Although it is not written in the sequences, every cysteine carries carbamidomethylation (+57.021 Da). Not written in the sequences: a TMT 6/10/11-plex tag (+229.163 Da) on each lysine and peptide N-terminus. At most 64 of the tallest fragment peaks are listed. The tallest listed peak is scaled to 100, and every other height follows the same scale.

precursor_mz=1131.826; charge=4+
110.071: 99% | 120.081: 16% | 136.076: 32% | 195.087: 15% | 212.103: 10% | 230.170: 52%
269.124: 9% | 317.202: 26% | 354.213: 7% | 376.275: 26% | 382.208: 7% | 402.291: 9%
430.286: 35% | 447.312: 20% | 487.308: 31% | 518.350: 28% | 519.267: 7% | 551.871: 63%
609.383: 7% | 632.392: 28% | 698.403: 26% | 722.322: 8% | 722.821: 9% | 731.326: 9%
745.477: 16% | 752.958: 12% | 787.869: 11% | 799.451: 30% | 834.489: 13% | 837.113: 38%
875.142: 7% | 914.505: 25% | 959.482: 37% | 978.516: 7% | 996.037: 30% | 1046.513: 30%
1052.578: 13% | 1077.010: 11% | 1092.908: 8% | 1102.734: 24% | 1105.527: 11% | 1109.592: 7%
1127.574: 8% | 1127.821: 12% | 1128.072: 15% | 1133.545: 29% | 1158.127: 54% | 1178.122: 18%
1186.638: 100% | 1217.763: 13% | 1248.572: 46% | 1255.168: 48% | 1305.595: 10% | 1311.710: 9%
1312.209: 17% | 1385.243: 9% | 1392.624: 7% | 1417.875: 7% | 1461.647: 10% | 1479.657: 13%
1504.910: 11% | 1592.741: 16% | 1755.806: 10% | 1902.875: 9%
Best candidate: SLGPNTCSSN[Deamidated]GSSLYFIHGPNLYCYSSIDKLNAAK
Estimated confidence: 99%
Close rivals: nothing close
PTMs: deamidation on N10
Calculated monoisotopic mass: 4523.2710 Da
Intensity explained: 95%
Bond coverage: 32 of 34
Protein's organism: Mus musculus
Measured neutral mass: 4523.275 Da
Stretches of unproven order: P4-N5, S27-I28
Peak assignments: 376.275 (y1 +K) | 447.312 (y2 +A) | 518.350 (y3 +A) | 632.392 (y4 +N) | 745.477 (y5 +L) | 1102.734 (y6 +K) | 551.871 (y6^2+) | 1217.763 (y7 +D) | 609.383 (y7^2+) | 1417.875 (y9 +SI) | 1504.910 (y10 +S) | 752.958 (y10^2+) | 834.489 (y11^2+ +Y) | 914.505 (y12^2+ +C) | 996.037 (y13^2+ +Y) | 1052.578 (y14^2+ +L) | 1109.592 (y15^2+ +N) | 1158.127 (y16^2+ +P) | 1186.638 (y17^2+ +G) | 1255.168 (y18^2+ +H) | 837.113 (y18^3+) | 1311.710 (y19^2+ +I) | 1385.243 (y20^2+ +F) | 1092.908 (y25^3+) | 317.202 (b1 +S) | 430.286 (b2 +L) | 487.308 (b3 +G) | 698.403 (b5 +PN) | 799.451 (b6 +T) | 959.482 (b7 +C) | 1046.513 (b8 +S) | 1133.545 (b9 +S) | 1248.572 (b10 +N[Deamidated]) | 1305.595 (b11 +G) | 1392.624 (b12 +S) | 1479.657 (b13 +S) | 1592.741 (b14 +L) | 1755.806 (b15 +Y) | 1902.875 (b16 +F) | 1077.010 (b18^2+ +IH) | 1105.527 (b19^2+ +G) | 1178.122 (y17-NH3^2+) | 1461.647 (b13-H2O) | 402.291 (a2) | 1127.574 (prec-NH3^4+) | 195.087 (internal HG) | 212.103 (internal PN) | 269.124 (internal GPN) | 382.208 (internal LGPN) | 110.071 (Imm-H) | 120.081 (Imm-F) | 136.076 (Imm-Y) | 230.170 (cleaved tag) | 1127.821 (prec-NH3^4+ isotope) | 1128.072 (prec-NH3^4+ 2nd isotope) | 1312.209 (y19^2+ isotope)

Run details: The analysed material came from Mus musculus. Conditions of this sample: strain: C57BL/6N; sex: male and female mixed in TMT set. Cleaved with trypsin. MS instrument: Orbitrap Exploris 240 | fragmentation: HCD.